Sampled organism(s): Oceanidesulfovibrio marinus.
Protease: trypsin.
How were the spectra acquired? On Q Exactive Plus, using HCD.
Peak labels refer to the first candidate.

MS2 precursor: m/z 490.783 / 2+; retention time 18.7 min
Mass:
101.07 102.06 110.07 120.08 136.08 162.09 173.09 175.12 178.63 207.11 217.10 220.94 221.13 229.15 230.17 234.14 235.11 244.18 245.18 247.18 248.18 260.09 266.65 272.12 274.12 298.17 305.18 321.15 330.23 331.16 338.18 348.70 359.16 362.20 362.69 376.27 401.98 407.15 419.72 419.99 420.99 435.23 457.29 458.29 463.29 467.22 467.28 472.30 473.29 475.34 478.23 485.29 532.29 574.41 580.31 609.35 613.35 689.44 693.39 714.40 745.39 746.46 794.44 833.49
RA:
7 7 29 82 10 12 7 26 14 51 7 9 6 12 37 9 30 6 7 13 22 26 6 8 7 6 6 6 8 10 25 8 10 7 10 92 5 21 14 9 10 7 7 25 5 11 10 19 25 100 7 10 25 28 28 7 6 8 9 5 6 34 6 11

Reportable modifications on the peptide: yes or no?
Reportable modification: yes; a TMT 6/10/11-plex tag on K7.

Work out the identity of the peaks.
{"y1": 376.27, "y2": 475.34, "y3": 574.41, "y4": 689.44, "y5": 746.46, "y6": 833.49, "b2": 235.11, "b4": 407.15, "b2-H2O": 217.10, "b3-H2O": 274.12, "a2": 207.11, "internal SGD": 260.09, "internal GDV": 272.12, "internal SGDV": 359.16, "imm F": 120.08, "tag ion": 230.17}

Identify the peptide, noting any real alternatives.
FSGDVVK[TMT6plex]
Confidence: 99%
Other candidates: none

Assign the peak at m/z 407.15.
At m/z 407.15 the ion is b4, which denotes the first 4 residues (FSGD), charge 1+.